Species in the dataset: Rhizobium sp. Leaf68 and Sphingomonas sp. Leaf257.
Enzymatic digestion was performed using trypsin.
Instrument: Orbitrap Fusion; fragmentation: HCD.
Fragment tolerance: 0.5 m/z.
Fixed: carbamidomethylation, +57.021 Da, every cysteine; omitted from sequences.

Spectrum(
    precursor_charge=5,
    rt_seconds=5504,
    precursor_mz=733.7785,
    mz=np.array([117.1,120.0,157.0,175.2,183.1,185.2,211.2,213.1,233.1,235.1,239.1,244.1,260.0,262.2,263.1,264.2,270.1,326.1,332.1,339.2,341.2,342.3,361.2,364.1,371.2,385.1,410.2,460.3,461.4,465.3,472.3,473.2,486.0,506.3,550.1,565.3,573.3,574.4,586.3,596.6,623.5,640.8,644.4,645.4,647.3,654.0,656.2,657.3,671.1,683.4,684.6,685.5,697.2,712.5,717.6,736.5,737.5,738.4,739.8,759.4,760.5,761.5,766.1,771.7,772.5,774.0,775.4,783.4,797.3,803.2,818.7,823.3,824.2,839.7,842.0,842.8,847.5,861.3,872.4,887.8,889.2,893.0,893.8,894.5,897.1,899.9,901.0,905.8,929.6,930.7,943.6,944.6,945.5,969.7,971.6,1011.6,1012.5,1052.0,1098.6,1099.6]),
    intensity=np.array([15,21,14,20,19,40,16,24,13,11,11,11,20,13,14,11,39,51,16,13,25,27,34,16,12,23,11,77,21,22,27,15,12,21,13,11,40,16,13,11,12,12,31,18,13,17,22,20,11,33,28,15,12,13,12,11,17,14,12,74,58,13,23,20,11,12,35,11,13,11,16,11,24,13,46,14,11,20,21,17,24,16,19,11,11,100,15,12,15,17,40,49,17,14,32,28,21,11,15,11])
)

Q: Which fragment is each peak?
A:
175.2 y1 +R
262.2 y2 +S
361.2 y3 +V
460.3 y4 +V
573.3 y5 +L
644.4 y6 +A
759.4 y7 +D
872.4 y8 +L
465.3 b4
233.1 b4 2+
737.5 b12 2+
889.2 b15 2+ +GFV
244.1 y2-H2O
120.0 imm F
461.4 y4 isotope
574.4 y5 isotope

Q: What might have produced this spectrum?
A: ILHTPM[+15.9949]RYPANYGFVPHTLSPDGDPLDALVVSR
Confidence in the match: very strong

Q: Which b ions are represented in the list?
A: b4, b12 and b15.

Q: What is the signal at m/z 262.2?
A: mz=262.2; ion=y2; description=the last 2 residues (SR), charge 1+

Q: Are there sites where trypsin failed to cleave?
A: No cut occurred after R7, so the count is 1.